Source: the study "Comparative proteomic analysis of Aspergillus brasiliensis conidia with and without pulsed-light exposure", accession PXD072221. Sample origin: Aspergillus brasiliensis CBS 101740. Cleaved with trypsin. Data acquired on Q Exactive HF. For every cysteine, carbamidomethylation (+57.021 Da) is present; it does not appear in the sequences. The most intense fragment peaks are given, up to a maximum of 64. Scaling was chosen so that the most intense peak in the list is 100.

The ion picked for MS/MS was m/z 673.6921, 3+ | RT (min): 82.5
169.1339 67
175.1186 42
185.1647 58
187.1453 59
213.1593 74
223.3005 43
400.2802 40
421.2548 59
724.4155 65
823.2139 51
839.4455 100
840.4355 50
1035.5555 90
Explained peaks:
* 175.1186 = y1
* 185.1647 = a2
* 213.1593 = b2
* 421.2548 = y3
* 724.4155 = y6
* 839.4455 = y7
* 1035.5555 = y9
Likeliest peptide: VLVGSEGNLDPVDGFVVFR
P(correct): 90%
PTMs: none
Molecular formula: C92H143N23O28
Precursor error: +3.6 ppm
Explained intensity: 61%
Measured neutral mass: 2018.054 Da